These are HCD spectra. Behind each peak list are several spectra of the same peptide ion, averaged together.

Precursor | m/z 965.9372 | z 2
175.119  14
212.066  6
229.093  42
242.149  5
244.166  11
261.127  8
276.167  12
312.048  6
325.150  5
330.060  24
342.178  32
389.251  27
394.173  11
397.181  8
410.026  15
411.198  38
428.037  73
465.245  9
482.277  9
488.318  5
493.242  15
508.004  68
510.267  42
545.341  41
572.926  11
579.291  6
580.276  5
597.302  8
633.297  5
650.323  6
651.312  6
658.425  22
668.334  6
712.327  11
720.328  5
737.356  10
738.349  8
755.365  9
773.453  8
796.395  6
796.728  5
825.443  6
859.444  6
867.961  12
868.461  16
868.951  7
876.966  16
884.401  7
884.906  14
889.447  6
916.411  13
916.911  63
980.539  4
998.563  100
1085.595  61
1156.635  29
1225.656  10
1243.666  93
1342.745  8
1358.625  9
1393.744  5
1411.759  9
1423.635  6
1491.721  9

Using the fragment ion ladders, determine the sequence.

The neutral mass of the precursor (m/z 965.9372, 2+) is 1929.860 Da.

y ions read from the C-terminal end; the starting point is water plus a proton (19.018):
y1 175.119: +156.101 = R
y2 276.167: +101.048 = T
y3 389.251: +113.084 = L/I
y4 488.318: +99.067 = V
y5 545.341: +57.023 = G
y6 658.425: +113.084 = L/I
y7 773.453: +115.028 = D
y9 998.563: +225.110 = tentatively P + Q, order unknown
y10 1085.595: +87.032 = S
y11 1156.635: +71.040 = A
End of the y ladder to MH+: 774.23 = a gap, left open

b ladder, starting at 1.007 for a proton, read from the N-terminus:
b2 229.093: +228.086 = tentatively M + P, or N + N, order unknown
b3 342.178: +113.085 = L/I

b 342.178 plus y 1156.635 differs from the neutral mass plus two protons by 433.06 = a gap, left open

Result: {228.086}L{433.06}AS{225.110}DLGVLTR, incomplete where a mass is shown. Each L may be isoleucine.

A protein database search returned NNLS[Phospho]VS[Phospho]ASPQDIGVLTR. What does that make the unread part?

Gap 228.086 -> NN (228.086)
Gap 433.06 -> S[Phospho]VS[Phospho] (433.065)
Gap 225.110 -> PQ (225.111)
The peptide's calculated mass is 1929.860 Da.

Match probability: 95%
Peaks accounted for: y1 (175.119), b2-NH3 (212.066), b2 (229.093), y2 (276.167), b3-NH3 (325.150), b3 (342.178), y3 (389.251), b4-H3PO4 (411.198), y4 (488.318), b5-H3PO4 (510.267), y5 (545.341), y6 (658.425), y7 (773.453), y9 (998.563), y10 (1085.595), y11 (1156.635), y12-H3PO4 (1225.656), y14-H3PO4 (1491.721)